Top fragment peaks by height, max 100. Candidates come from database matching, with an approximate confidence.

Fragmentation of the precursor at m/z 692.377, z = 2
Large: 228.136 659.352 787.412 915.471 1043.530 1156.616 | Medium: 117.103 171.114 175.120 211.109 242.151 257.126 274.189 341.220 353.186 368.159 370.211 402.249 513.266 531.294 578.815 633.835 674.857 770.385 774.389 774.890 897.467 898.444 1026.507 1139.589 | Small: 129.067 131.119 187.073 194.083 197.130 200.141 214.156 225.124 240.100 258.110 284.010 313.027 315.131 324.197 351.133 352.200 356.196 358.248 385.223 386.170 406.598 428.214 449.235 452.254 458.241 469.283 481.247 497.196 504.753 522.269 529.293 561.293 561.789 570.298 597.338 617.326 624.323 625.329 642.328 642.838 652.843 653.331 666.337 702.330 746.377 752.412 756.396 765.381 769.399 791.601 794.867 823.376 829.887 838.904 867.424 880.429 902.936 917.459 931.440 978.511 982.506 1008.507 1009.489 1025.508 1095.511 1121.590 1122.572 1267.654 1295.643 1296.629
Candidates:
1. VQLQQQQEQVR [confident, 99%]
Modified residues: none
Elemental formula: C57H98N20O20
Calculated monoisotopic mass: 1382.7266 Da
Explained intensity: 80%
Protein's organism: Homo sapiens
Residues the ladder does not order: none
Identified fragments:
| m/z | ion |
|---|---|
| 175.12 | y1 |
| 274.19 | y2 |
| 402.25 | y3 |
| 531.29 | y4 |
| 659.35 | y5 |
| 787.41 | y6 |
| 915.47 | y7 |
| 458.24 | y7++ |
| 1043.53 | y8 |
| 522.27 | y8++ |
| 1156.62 | y9 |
| 578.82 | y9++ |
| 642.84 | y10++ |
| 228.14 | b2 |
| 341.22 | b3 |
| 469.28 | b4 |
| 597.34 | b5 |
| 982.51 | b8 |
| 385.22 | y3-NH3 |
| 642.33 | y5-NH3 |
| 769.40 | y6-H2O |
| 770.39 | y6-NH3 |
| 897.47 | y7-H2O |
| 898.44 | y7-NH3 |
| 449.24 | y7-H2O++ |
| 1026.51 | y8-NH3 |
| 513.27 | y8-H2O++ |
| 1139.59 | y9-NH3 |
| 570.30 | y9-NH3++ |
| 1267.65 | y10-NH3 |
| 633.84 | y10-H2O++ |
| 211.11 | b2-NH3 |
| 324.20 | b3-NH3 |
| 452.25 | b4-NH3 |
| 200.14 | a2 |
| 214.16 | int QL-CO |
| 240.10 | int QE-H2O |
| 242.15 | int QL |
| 257.13 | int QQ |
| 258.11 | int QE |
| 368.16 | int QQE-H2O |
| 370.21 | int QLQ |
| 386.17 | int QQE |

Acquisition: In terms of species, the sample is from Homo sapiens. Fragmentation = HCD.